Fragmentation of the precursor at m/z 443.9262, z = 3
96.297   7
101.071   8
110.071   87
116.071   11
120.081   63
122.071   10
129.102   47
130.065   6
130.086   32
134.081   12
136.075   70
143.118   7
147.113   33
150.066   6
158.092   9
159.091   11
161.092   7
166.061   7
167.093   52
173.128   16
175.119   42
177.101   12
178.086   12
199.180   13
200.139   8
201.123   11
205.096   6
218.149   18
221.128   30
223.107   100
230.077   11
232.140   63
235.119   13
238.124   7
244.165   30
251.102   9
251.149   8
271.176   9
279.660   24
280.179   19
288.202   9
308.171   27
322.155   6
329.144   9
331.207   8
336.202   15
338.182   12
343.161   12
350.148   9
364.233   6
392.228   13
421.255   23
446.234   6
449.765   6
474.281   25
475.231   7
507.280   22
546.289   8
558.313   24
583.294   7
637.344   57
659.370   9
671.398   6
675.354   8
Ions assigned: immonium H 110.071, y1-18 129.102, y1-17 130.086, y1 147.113, a1 167.093, y2-18 200.139, y2-17 201.123, y2 218.149, b4^2+ 279.660, a2 280.179, b2 308.171, internal NDV 329.144, b5^2+ 336.202, internal IND 343.161, internal IIH 364.233, b3 421.255, b7^2+ 449.765, b8^2+ 507.280, y5 546.289, b4 558.313, y6 659.370, b5 671.398
Putative peptide: H[Carbamidomethyl]IIHLINDVAK
P(correct): 45%
Lower-ranked matches: [Carbamidomethyl]-HIIHLINDVAK (prob. 15%); HIIH[Carbamidomethyl]LINDVAK (prob. 10%)
The doubt is over which residue is modified.
Precursor neutral mass: 1328.757 Da

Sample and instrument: Organism: Escherichia coli. Peptides were generated by digestion with trypsin. The instrument was Q Exactive, and the fragmentation method was HCD.